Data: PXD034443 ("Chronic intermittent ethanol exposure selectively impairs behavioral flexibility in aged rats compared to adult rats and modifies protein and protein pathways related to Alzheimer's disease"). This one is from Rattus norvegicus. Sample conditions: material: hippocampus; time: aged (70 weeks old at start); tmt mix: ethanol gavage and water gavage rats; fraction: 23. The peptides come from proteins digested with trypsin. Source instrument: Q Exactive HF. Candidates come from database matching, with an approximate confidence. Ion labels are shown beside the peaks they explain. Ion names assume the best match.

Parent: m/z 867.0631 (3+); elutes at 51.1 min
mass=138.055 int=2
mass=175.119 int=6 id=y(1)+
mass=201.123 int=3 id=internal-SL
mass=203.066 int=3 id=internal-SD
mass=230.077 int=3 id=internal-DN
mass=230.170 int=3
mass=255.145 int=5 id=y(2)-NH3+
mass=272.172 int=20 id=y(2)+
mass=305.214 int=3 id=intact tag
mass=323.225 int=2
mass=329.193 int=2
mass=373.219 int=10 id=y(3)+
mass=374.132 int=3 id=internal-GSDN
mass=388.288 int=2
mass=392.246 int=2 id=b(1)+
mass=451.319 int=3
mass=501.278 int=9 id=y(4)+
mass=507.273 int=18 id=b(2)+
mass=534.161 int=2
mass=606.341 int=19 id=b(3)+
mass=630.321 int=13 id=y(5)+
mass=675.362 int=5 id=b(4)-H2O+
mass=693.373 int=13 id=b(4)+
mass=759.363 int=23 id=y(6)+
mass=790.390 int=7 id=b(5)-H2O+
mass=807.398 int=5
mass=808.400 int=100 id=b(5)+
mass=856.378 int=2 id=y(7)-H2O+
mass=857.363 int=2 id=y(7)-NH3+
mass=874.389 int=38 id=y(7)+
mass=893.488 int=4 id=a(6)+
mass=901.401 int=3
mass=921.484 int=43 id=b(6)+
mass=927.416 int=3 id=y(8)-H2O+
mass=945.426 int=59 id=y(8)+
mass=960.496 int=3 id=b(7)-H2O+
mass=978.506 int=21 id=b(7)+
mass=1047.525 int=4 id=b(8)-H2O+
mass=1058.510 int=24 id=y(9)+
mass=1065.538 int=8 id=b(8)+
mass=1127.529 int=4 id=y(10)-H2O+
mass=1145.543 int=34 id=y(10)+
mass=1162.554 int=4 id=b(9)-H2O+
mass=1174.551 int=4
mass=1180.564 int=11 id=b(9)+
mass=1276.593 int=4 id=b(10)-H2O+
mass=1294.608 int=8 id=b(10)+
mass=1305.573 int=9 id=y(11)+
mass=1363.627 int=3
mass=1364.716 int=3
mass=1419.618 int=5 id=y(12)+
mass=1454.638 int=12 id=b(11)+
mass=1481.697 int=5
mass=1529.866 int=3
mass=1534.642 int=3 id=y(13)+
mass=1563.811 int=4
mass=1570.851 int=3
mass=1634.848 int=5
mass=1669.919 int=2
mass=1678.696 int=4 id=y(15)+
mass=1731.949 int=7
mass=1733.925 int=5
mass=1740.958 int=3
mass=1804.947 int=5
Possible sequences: {"(tmtpro)-SDVSDIGSDNC(cam)SLADEEQTPR": "99%"}
Molecular formula: C97[13C]7H168N28[15N]2O45S
Theoretical neutral mass: 2598.1676 Da
Precursor mass error: -0.1 ppm
Share of listed intensity explained: 88%
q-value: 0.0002
Stretches of unproven order: none